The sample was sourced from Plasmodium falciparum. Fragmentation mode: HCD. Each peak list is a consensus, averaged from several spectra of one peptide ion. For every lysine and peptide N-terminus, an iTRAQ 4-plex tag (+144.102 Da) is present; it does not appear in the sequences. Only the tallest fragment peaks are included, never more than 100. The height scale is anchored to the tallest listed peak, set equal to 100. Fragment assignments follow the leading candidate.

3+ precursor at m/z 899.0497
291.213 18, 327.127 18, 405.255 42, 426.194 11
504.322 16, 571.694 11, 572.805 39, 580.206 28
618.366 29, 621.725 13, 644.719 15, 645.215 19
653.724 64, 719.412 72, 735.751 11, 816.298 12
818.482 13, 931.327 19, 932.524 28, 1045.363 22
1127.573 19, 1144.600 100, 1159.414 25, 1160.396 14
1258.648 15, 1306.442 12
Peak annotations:
291.213  y1 +K
405.255  y2 +N
504.322  y3 +V
618.366  y4 +N
719.412  y5 +T
818.482  y6 +V
932.524  y7 +N
1144.600  y9 +PD
572.805  y9^2
1258.648  y10 +N
816.298  b5
931.327  b6 +D
1045.363  b7 +N
1159.414  b8 +N
1306.442  b9 +M[+15.9949]
1127.573  y9-NH3
327.127  int NPD
426.194  int PDNV
Top candidate: YMM[+15.9949]DDDNNM[+15.9949]MNPDNVTNVNK [uncertain]; YM[+15.9949]MDDDNNM[+15.9949]MNPDNVTNVNK [uncertain]